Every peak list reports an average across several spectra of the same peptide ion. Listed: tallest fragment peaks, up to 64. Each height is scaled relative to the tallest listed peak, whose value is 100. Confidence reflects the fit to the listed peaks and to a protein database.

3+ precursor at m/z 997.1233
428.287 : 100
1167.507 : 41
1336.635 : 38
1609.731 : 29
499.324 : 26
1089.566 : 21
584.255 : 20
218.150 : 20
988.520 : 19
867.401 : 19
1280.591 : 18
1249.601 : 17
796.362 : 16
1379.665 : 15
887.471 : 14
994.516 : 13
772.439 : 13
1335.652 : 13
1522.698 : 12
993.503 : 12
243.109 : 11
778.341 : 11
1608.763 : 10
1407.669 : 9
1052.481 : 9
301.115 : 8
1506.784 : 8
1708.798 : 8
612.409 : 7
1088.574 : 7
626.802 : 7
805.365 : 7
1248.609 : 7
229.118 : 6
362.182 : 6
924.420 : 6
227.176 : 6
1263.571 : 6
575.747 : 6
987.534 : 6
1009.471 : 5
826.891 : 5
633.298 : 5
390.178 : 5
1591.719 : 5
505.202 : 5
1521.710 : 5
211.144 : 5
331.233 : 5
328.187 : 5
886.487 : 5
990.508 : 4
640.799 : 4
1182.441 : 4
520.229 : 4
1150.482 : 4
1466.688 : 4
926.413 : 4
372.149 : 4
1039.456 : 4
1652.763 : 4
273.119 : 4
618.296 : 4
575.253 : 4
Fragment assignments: 211.14 = PL internal; 218.15 = y2; 229.12 = DI internal; 243.11 = b3; 328.19 = DIV internal; 331.23 = y3; 362.18 = a4; 390.18 = b4; 428.29 = y4; 499.32 = y5; 505.20 = b5; 575.75 = b11-H2O^2+; 612.41 = y6; 633.30 = b6; 772.44 = y7; 778.34 = b7-H2O; 796.36 = b7; 805.37 = y15^2+; 867.40 = b8; 887.47 = y8; 924.42 = b9; 988.52 = y9; 1089.57 = y10; 1150.48 = b11-H2O; 1249.60 = y11; 1263.57 = b12-H2O; 1336.64 = y12; 1407.67 = y13; 1466.69 = y27^2+; 1522.70 = y14; 1591.72 = y15-H2O; 1609.73 = y15; 1708.80 = y16
Call: GANFDKYAGQ[Deamidated]DIVSN[Deamidated]ASC[Carbamidomethyl]TTN[Deamidated]C[Carbamidomethyl]LAPLAK
How sure: 99%
PTMs: deamidation on Q10, deamidation on N15, carbamidomethylation on C18, deamidation on N21 and carbamidomethylation on C22 | Formula: C126H197N33O47S2 | Intensity explained: 64% | Bonds covered: 23 of 27 | From protein: Glyceraldehyde-3-phosphate dehydrogenase A (gapA, P0A9B2)

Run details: The origin of the sample is Escherichia coli. Tandem mass spectra were obtained by HCD.